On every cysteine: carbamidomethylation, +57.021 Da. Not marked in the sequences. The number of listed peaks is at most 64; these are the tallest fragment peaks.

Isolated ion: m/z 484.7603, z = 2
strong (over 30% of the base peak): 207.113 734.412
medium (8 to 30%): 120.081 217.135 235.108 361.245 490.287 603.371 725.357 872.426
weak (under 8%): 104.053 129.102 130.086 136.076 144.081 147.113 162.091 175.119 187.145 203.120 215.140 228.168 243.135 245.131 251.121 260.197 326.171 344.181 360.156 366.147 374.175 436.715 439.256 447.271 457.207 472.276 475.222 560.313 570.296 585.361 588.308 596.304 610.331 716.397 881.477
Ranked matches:
#1 SFMLETLK (99%)
PTMs: none
Molecular formula: C44H73N9O13S
Precursor error: +1.2 ppm
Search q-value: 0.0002
Taxon: Equus caballus
Residues whose order the peaks leave open: none
Peak labels: y_1 = 147.113; y_2 = 260.197; y_3 = 361.245; y_4 = 490.287; y_5 = 603.371; y_6 = 734.412; y_7 = 881.477; b_2 = 235.108; b_3 = 366.147; y_1-H2O = 129.102; y_1-NH3 = 130.086; y_4-H2O = 472.276; y_5-H2O = 585.361; y_6-H2O = 716.397; a_2 = 207.113; TL-CO internal = 187.145; TL internal = 215.140; ML-CO internal = 217.135; LE internal = 243.135; ML internal = 245.131; LET-H2O internal = 326.171; LET internal = 344.181; MLE internal = 374.175; MLET internal = 475.222; imm(M) = 104.053; imm(F) = 120.081

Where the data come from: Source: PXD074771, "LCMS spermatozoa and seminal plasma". Taxon: Equus caballus. The sample: material: seminal plasma. The sample was digested using trypsin. How were the spectra acquired? On Q Exactive HF, using HCD.